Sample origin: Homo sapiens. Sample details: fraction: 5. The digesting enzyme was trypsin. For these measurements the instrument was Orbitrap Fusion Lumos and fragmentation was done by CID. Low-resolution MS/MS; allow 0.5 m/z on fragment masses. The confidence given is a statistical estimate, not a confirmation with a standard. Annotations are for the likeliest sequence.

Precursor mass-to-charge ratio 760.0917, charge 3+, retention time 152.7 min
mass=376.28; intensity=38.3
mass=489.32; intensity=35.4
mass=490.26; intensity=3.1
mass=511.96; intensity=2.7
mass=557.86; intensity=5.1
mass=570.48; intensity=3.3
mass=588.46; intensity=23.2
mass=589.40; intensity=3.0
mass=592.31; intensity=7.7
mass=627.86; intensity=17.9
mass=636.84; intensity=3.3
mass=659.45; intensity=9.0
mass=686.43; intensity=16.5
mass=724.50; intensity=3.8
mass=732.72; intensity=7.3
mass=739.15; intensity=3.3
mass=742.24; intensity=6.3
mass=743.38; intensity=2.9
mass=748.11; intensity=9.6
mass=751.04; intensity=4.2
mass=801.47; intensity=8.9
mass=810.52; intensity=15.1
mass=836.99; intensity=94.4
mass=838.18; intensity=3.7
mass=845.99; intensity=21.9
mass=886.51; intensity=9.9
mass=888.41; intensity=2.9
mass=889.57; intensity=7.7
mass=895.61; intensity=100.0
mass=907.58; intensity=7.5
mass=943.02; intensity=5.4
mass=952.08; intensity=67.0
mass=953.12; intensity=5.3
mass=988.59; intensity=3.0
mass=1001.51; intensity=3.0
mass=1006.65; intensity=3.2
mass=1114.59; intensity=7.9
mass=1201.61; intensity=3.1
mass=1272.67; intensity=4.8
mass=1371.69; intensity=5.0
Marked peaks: 376.28 y1; 489.32 y2; 588.46 y3; 659.45 y4; 907.58 y6; 1006.65 y7; 888.41 b6; 1001.51 b7; 1114.59 b8; 557.86 b8 2+; 1201.61 b9; 1272.67 b10; 636.84 b10 2+; 1371.69 b11; 686.43 b11 2+; 810.52 b13 2+; 845.99 b14 2+; 895.61 b15 2+; 952.08 b16 2+; 570.48 y3-H2O; 889.57 y6-H2O; 988.59 y7-H2O; 592.31 b9-H2O 2+; 627.86 b10-H2O 2+; 751.04 b12-H2O 2+; 801.47 b13-H2O 2+; 836.99 b14-H2O 2+; 886.51 b15-H2O 2+; 943.02 b16-H2O 2+; 490.26 y2 isotope; 589.40 y3 isotope
Top hit: [TMT6plex]-DTTPDELLSAVM[Oxidation]TAVLK[TMT6plex], high, 99%
PTMs: a TMT 6/10/11-plex tag on the N-terminus, oxidation on M12 and a TMT 6/10/11-plex tag on K17
Formula: C94[13C]8H174N20[15N]2O33S
Precursor mass error: -0.5 ppm
Matched intensity: 92%
Bond coverage: 10 of 16
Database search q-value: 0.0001
Protein: 3-ketoacyl-CoA thiolase, peroxisomal (ACAA1, P09110)
Position in protein: 58-74
Neutral mass: 2277.253 Da